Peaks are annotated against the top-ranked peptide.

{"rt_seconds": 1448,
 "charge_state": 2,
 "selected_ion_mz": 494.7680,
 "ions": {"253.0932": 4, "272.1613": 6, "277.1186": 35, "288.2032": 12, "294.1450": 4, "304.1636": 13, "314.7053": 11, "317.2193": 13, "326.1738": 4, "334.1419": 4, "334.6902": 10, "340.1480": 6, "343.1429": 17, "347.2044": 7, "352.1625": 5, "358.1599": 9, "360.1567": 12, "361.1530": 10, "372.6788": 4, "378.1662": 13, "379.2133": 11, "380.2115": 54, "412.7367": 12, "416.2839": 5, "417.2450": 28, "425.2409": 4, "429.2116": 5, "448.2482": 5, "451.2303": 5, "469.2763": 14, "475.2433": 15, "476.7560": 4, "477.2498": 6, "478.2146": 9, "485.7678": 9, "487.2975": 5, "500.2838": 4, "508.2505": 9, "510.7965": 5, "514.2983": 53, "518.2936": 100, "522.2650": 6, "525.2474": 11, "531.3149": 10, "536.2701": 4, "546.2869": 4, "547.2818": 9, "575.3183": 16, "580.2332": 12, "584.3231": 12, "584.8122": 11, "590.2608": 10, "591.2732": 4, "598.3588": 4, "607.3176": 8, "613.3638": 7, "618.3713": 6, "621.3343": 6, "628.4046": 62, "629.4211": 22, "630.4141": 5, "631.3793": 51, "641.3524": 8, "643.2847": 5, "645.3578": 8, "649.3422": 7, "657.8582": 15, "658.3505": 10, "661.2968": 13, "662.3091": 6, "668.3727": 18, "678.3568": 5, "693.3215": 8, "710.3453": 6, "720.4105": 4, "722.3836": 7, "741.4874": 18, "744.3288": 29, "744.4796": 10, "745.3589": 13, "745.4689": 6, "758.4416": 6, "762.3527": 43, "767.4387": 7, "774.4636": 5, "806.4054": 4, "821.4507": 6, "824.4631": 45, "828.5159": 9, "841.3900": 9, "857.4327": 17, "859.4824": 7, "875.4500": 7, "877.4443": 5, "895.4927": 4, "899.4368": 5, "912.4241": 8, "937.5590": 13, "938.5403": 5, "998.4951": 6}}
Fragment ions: 304.16 [y2 +ER], 417.25 [y3 +L], 518.29 [y4 +T], 631.38 [y5 +L], 859.48 [y7 +DL], 358.16 [b3 +EDL], 500.28 [y4-H2O], 613.36 [y5-H2O], 340.15 [b3-H2O], 485.77 [precursor-H2O 2+]
Top candidate: EDLLTLER (confidence 0.99)
Mods: none | Calculated monoisotopic mass: 987.5237 Da | Backbone bonds with an ion: 5 of 7 | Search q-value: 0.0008 | Taxon: Myxococcus xanthus | Order not shown by the fragments: D2-L3, E7-R8
Likely co-fragmented peptide: C[Carbamidomethyl]SLPLTGLK (2+, m/z 494.78): 317.22 [y3], 361.15 [b3], 628.40 [y6], 741.49 [y7], 828.52 [y8]

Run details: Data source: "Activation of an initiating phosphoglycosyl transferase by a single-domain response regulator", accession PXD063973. This one is from Myxococcus xanthus DK 1622. For digestion, trypsin was used. Data were collected with HCD fragmentation on Orbitrap Exploris 480.